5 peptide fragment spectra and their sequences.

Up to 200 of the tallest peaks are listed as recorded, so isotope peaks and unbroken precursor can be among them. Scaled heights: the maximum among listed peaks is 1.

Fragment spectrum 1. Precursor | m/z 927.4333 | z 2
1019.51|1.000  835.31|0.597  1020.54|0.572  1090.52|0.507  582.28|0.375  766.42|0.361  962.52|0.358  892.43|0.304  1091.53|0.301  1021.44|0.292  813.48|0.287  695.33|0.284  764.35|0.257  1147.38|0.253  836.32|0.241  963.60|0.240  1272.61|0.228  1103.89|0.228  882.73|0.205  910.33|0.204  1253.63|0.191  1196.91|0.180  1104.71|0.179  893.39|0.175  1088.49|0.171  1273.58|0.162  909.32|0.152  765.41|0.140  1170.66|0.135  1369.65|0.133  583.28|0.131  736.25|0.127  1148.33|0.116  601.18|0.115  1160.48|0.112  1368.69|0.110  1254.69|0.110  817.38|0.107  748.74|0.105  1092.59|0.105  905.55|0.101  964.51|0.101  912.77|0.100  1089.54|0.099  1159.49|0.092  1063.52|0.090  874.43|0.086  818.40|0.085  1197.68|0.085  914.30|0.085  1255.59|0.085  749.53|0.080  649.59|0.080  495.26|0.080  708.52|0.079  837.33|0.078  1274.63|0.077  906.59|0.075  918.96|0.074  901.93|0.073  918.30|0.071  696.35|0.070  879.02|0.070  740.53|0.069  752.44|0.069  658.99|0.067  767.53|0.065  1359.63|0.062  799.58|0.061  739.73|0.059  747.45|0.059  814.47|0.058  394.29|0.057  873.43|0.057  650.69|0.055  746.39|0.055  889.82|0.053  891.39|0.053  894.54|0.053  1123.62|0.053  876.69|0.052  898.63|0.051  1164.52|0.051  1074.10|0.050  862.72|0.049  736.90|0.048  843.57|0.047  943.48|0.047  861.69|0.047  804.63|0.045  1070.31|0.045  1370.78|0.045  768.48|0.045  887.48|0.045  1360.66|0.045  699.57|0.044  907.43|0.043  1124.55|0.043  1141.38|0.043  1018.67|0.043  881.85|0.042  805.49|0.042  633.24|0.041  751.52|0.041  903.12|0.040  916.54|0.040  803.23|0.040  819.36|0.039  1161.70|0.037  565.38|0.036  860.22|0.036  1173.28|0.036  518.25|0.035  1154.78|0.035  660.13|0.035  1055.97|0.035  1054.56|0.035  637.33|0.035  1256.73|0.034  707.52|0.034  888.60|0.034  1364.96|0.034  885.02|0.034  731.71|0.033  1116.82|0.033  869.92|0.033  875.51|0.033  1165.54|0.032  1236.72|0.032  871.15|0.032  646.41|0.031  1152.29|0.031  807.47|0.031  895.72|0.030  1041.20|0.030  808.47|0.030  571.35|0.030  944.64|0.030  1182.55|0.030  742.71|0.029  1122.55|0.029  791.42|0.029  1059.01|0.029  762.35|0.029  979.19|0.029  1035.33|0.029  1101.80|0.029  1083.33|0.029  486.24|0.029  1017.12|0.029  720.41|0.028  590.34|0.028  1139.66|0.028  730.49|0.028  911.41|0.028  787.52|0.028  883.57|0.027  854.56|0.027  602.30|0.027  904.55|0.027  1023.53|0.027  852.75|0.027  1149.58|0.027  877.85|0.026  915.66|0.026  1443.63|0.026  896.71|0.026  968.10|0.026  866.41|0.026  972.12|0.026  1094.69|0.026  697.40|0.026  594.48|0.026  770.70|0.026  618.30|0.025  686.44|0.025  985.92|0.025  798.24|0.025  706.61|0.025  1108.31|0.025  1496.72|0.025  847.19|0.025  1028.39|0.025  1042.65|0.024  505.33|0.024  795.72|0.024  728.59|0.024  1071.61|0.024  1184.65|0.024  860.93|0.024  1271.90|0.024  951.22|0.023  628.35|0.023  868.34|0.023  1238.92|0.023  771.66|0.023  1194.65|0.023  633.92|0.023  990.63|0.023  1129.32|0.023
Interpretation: DIEQDYAGPVALSTSC[Carbamidomethyl]K (prob. 99%)
Intensity explained: 49%
Residues the ladder does not order: D1-I2, P9-V10, T14-K17
What each peak is: {"1019.51": "y10", "835.31": "b7", "1020.54": "y10 M+1", "1090.52": "y11", "582.28": "y5", "766.42": "y7", "962.52": "y9", "892.43": "b8", "1091.53": "y11 M+1", "813.48": "y15++", "695.33": "y6", "764.35": "b6", "836.32": "b7 M+1", "963.60": "y9 M+1", "1272.61": "b12", "1253.63": "y12", "893.39": "b8 M+1", "1088.49": "b10", "1273.58": "b12 M+1", "765.41": "b6 M+1", "736.25": "a6", "601.18": "b5", "1368.69": "y13", "1254.69": "y12 M+1", "817.38": "b7-H2O", "1089.54": "b10 M+1", "1159.49": "b11", "874.43": "b8-H2O", "495.26": "y4", "696.35": "y6 M+1", "767.53": "y7 M+1", "1359.63": "b13", "746.39": "b6-H2O", "1360.66": "b13 M+1", "875.51": "b8-H2O M+1", "486.24": "b4", "602.30": "b5 M+1", "1443.63": "b14-NH3", "1496.72": "y14"}

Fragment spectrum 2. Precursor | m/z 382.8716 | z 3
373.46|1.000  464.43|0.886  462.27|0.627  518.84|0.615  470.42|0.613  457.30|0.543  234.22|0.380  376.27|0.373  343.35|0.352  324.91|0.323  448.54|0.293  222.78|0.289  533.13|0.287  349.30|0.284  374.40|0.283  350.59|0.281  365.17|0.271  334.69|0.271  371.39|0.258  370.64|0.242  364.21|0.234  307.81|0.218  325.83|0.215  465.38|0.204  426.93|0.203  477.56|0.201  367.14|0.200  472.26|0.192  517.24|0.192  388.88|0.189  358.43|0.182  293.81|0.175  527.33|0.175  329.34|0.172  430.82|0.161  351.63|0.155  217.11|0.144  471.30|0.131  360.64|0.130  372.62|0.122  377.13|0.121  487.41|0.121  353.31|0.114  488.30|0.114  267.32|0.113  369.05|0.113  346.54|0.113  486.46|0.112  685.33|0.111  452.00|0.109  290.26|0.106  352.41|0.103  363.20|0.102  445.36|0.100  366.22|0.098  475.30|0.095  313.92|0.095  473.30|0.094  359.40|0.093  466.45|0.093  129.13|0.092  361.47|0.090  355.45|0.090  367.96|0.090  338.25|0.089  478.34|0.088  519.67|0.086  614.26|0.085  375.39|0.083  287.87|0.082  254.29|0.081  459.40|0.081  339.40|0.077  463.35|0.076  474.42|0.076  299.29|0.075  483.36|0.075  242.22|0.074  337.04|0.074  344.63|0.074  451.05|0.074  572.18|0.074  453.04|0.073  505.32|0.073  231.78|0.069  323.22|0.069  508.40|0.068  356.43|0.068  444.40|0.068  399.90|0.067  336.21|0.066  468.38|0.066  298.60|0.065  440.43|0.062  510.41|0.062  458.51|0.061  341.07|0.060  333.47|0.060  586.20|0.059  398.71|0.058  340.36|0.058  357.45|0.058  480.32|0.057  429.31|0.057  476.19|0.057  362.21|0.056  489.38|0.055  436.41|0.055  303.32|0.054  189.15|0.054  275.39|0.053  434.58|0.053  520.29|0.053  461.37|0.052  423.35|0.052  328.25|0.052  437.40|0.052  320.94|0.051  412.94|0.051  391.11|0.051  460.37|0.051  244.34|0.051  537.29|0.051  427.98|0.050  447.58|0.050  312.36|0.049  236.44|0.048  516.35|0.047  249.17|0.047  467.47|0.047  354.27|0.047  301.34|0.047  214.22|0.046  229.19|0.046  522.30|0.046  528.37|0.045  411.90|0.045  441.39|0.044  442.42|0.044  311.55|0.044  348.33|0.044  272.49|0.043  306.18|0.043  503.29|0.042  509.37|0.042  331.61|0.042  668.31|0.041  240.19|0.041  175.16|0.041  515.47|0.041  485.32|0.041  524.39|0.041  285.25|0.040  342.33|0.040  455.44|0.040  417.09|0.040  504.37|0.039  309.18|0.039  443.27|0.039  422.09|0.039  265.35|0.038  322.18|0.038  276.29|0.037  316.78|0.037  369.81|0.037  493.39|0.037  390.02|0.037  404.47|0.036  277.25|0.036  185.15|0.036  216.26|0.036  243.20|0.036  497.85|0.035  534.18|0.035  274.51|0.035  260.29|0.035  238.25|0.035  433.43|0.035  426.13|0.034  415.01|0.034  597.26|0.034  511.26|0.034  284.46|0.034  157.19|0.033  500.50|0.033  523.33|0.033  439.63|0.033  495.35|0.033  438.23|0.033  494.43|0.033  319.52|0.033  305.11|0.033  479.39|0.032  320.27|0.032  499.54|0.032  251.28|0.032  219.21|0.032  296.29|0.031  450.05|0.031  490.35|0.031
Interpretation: LKENEAIDSK (prob. 99%)
Intensity explained: 15%
Residues the ladder does not order: L1-E3, N4-E5, S9-K10
What each peak is: {"462.27": "y4", "457.30": "b8++", "234.22": "y2", "343.35": "b6++ or a3", "349.30": "y3", "371.39": "b3", "307.81": "b5++", "388.88": "y7++", "267.32": "y5++", "685.33": "b6", "614.26": "b5", "463.35": "y4 M+1"}

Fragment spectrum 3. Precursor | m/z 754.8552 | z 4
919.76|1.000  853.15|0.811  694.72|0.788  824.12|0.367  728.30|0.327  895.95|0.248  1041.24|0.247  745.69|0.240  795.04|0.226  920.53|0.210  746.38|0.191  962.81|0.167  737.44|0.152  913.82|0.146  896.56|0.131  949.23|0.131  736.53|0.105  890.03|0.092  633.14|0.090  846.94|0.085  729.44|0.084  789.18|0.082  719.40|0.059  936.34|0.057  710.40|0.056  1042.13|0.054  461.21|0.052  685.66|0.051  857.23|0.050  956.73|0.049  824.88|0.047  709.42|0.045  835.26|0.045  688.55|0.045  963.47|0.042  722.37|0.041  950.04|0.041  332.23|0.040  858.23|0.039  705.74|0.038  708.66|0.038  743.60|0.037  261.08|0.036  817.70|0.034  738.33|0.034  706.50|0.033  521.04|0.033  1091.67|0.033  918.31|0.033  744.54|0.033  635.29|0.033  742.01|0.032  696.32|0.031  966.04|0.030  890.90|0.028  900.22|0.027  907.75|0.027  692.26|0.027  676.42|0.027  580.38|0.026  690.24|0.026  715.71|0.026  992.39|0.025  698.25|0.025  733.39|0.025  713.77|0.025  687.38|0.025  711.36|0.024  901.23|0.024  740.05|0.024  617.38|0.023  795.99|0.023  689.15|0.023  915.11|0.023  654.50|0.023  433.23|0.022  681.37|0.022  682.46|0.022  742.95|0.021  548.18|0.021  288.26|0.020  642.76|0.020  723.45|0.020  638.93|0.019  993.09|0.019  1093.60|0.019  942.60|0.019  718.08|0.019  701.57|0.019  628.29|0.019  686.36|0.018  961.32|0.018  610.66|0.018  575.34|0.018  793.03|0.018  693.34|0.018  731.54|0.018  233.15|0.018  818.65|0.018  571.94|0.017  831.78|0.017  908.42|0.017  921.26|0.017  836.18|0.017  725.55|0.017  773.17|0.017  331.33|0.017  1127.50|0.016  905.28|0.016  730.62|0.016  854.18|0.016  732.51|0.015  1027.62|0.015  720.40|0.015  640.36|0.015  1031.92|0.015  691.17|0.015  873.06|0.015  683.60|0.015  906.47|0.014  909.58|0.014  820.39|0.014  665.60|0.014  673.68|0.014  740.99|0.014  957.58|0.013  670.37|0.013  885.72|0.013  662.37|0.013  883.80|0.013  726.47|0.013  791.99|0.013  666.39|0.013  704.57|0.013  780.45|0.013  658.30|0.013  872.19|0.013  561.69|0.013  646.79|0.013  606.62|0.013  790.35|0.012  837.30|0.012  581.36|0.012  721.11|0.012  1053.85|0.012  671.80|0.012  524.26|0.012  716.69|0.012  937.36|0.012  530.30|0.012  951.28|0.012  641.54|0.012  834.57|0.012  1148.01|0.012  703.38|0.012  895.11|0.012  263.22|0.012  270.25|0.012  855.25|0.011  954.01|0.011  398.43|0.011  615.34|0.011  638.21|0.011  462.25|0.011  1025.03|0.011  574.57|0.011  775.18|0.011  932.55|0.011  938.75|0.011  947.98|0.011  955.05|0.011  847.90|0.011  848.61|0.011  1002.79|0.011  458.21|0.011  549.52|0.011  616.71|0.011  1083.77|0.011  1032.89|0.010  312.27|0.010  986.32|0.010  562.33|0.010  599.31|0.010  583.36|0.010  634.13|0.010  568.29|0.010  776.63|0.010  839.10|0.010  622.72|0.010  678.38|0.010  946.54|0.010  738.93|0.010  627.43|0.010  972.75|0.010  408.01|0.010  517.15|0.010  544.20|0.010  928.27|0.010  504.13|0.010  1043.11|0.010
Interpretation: MEAESSEATPSPSPAKPQTEEEKTLADR (prob. 99%)
Intensity explained: 55%
Residues the ladder does not order: E7-A8, P10-S11, P12-R28
What each peak is: {"919.76": "y26+++", "853.15": "y24+++", "694.72": "y19+++", "824.12": "y23+++", "728.30": "y20+++ or b15-H2O++", "895.95": "y25+++", "1041.24": "y19++", "795.04": "y22+++", "746.38": "b7-H2O or y21-NH3+++", "962.81": "y27+++", "913.82": "b18++ or y26-H2O+++", "949.23": "y17++", "633.14": "y17+++", "846.94": "y24-H2O+++", "936.34": "b9", "461.21": "b4", "835.26": "b8", "332.23": "b3", "261.08": "b2", "1091.67": "y20++", "918.31": "b9-H2O", "635.29": "b6", "548.18": "b5", "836.18": "b8 M+1", "937.36": "b9 M+1", "462.25": "b4 M+1"}

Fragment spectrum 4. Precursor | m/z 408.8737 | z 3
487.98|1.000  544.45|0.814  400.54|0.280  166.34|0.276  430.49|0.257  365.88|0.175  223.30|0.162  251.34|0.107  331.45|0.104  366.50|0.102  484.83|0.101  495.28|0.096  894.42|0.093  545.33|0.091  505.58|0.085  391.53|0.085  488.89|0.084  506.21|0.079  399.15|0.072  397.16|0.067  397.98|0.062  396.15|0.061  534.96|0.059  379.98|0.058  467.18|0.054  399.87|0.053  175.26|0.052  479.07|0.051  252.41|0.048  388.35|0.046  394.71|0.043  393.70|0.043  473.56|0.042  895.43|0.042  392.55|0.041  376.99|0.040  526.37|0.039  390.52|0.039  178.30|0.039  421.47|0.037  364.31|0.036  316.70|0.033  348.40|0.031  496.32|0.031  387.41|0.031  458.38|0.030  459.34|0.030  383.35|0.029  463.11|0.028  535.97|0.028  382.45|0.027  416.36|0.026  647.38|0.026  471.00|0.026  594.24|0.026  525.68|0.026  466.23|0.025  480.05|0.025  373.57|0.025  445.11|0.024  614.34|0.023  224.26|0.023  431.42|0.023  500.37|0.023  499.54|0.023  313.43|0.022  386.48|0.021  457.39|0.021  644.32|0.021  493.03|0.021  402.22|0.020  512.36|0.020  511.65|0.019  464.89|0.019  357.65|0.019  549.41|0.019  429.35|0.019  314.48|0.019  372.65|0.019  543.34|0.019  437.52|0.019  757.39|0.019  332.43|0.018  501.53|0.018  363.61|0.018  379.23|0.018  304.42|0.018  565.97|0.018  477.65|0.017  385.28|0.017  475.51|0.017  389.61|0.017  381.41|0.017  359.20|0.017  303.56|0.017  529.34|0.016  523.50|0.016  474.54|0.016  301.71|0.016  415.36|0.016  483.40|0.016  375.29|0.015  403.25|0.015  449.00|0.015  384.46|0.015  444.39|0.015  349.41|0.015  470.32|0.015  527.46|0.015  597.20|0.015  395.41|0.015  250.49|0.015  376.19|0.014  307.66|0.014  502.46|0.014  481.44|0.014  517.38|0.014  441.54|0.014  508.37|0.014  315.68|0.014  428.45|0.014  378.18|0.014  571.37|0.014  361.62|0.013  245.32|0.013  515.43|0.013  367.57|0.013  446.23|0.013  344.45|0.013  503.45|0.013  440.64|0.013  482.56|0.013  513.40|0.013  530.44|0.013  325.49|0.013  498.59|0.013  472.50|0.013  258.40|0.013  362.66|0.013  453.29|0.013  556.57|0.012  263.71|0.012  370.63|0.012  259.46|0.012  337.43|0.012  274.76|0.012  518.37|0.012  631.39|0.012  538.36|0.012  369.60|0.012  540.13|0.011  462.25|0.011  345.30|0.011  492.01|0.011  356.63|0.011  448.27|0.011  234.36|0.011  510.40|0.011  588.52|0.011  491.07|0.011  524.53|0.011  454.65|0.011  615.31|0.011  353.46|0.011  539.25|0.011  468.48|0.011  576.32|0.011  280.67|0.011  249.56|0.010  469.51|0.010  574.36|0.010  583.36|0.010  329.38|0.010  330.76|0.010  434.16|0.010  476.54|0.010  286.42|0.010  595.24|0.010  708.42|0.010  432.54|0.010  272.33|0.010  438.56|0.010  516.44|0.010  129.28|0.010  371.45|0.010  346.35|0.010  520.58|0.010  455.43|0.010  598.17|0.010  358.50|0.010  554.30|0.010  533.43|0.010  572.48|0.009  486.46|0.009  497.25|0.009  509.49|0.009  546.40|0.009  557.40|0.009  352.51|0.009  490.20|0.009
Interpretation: HIDEVNADRR (prob. 99%)
Intensity explained: 42%
Residues the ladder does not order: V5-D8
What each peak is: {"487.98": "y8++", "544.45": "y9++", "166.34": "y2++", "430.49": "y7++", "365.88": "y6++", "223.30": "a2", "251.34": "b2", "331.45": "y2", "495.28": "b4", "894.42": "b8", "175.26": "y1", "895.43": "b8 M+1", "496.32": "b4 M+1"}

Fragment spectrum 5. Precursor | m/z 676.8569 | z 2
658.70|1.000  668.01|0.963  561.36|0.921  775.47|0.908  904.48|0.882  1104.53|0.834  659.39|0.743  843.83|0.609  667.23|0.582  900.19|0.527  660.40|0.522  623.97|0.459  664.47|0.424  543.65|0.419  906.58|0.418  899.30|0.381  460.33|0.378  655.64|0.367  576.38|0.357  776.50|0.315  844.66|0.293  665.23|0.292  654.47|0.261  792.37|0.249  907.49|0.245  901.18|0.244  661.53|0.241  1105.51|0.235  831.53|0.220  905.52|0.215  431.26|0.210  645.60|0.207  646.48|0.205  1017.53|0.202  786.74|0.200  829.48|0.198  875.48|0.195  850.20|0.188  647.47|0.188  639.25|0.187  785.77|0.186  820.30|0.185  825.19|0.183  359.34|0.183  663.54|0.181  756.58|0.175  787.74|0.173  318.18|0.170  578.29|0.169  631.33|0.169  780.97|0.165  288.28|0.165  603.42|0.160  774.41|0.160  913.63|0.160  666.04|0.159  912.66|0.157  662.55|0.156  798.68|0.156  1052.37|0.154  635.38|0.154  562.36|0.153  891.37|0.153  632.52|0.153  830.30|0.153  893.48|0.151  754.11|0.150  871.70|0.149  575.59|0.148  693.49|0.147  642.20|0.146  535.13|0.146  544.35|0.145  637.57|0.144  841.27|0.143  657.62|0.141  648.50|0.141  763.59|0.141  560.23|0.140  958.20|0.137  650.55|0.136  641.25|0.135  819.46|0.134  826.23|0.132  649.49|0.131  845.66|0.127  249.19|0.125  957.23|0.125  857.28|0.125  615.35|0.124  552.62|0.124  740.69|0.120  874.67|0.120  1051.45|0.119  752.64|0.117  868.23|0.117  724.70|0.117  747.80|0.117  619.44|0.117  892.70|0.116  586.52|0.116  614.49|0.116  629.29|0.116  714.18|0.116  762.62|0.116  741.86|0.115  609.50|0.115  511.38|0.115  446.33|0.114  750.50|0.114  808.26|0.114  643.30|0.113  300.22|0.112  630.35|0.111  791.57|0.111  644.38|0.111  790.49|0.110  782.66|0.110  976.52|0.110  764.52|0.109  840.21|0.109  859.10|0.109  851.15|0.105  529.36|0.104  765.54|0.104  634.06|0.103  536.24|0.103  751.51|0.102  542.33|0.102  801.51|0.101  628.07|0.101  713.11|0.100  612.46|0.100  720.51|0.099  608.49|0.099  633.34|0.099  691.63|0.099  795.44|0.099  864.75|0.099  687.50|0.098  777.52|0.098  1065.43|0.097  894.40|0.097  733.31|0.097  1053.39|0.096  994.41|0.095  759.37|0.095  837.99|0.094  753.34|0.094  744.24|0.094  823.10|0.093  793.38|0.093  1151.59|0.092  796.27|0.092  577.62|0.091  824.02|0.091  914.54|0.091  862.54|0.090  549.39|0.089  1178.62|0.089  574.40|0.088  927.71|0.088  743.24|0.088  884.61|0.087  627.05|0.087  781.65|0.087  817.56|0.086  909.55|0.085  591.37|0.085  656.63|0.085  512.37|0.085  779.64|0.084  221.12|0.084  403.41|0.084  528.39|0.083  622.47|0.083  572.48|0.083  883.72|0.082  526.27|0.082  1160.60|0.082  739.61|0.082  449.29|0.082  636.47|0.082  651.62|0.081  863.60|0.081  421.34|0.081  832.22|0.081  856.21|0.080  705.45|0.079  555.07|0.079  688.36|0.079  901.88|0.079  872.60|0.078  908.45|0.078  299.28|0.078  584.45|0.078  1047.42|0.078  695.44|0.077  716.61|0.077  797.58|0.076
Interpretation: FTSLEDVTTAIR (prob. 99%)
Intensity explained: 27%
Residues the ladder does not order: F1-T2
What each peak is: {"668.01": "parent-H2O++", "561.36": "y5", "775.47": "y7", "904.48": "y8", "1104.53": "y10", "660.40": "y6", "460.33": "y4", "776.50": "y7 M+1", "792.37": "b7", "661.53": "y6 M+1", "1105.51": "y10 M+1", "905.52": "y8 M+1", "431.26": "b4-H2O", "1017.53": "y9", "359.34": "y3", "318.18": "b3-H2O", "578.29": "b5", "288.28": "y2", "774.41": "b7-H2O", "562.36": "y5 M+1", "893.48": "b8", "560.23": "b5-H2O", "249.19": "b2", "976.52": "b9-H2O", "1065.43": "b10", "894.40": "b8 M+1", "994.41": "b9", "793.38": "b7 M+1", "1178.62": "b11", "221.12": "a2", "1160.60": "b11-H2O", "449.29": "b4", "1047.42": "b10-H2O"}

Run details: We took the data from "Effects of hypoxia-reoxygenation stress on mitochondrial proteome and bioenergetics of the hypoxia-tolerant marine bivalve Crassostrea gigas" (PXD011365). The biological material was derived from Magallana gigas. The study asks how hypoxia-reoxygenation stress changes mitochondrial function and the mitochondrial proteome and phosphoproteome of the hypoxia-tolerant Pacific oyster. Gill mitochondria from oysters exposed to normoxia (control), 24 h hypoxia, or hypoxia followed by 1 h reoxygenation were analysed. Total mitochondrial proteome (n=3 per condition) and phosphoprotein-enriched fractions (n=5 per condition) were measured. The sample was digested using trypsin. Low-resolution MS/MS; allow 0.5 m/z on fragment masses.